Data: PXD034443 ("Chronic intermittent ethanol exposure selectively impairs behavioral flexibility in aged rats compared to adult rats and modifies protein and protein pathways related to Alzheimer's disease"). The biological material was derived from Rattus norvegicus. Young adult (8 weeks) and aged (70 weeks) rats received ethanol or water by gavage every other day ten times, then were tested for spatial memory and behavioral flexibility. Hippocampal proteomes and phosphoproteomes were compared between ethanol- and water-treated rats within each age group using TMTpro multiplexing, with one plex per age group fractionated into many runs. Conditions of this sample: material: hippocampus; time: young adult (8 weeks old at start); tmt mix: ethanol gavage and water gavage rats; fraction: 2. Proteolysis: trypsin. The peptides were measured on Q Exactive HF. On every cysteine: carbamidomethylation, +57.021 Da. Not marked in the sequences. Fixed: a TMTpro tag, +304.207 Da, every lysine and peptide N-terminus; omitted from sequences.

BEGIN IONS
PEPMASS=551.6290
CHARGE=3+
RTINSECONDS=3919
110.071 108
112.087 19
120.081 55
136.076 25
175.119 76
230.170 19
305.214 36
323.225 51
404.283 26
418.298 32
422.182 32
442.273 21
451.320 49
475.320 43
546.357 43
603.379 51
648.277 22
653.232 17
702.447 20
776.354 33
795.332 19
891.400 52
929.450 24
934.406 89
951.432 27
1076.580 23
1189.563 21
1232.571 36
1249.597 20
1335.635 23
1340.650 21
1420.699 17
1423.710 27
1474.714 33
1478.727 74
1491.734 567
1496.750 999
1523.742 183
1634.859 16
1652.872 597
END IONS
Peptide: VAQVPLAPECSR and a sodium ion in place of a proton (+21.982 Da), position not fixed by the fragments 0.40 / anything else 0.60
Precursor neutral mass: 1651.865 Da
Annotated peaks:
m/z 1652.872: p
m/z 934.406: y8-17
m/z 175.119: y1
m/z 603.379: b3
m/z 475.320: b2
m/z 1232.571: y11-17
m/z 305.214: cleaved tag
m/z 422.182: y3
m/z 951.432: y8
m/z 404.283: b1
m/z 1249.597: y11
m/z 702.447: b4
m/z 112.087: Imm-R-17
m/z 653.232: y5-17